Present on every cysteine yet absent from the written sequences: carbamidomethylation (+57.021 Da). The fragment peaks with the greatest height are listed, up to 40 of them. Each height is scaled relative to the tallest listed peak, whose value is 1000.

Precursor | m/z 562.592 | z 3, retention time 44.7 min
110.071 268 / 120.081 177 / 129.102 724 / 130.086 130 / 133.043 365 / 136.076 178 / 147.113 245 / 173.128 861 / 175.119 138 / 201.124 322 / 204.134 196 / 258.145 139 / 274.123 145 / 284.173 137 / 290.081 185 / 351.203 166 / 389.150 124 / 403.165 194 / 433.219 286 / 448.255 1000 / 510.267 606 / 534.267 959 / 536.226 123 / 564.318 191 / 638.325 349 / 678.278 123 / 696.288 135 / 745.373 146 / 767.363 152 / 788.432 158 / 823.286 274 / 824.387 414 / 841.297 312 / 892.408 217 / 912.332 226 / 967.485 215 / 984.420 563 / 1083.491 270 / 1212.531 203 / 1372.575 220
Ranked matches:
* TVICEVCGEGAPEHK	99%
Mods: only the fixed ones
Calculated mass: 1684.7549 Da
Bonds covered: 10 of 14
Residues the ladder does not order: T1-V2, I3-C4, G10-A11, P12-E13
Ions assigned: a2 (173.128), y1-H2O (129.102), y4 (510.267), y9 (984.420), y8 (824.387), immonium C(cam) (133.043), y6 (638.325), b2 (201.124), y10 (1083.491), immonium H (110.071), y1 (147.113), y11 (1212.531), int ICE (403.165), int CE (290.081), y7 (767.363), int IC (274.123), y2 (284.173), y1-NH3 (130.086), int CEV (389.150), y12-NH3²⁺ (678.278)

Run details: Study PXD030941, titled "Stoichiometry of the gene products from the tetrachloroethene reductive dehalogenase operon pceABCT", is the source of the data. Proteolysis was carried out with trypsin. The measurements were made on Orbitrap Exploris 480.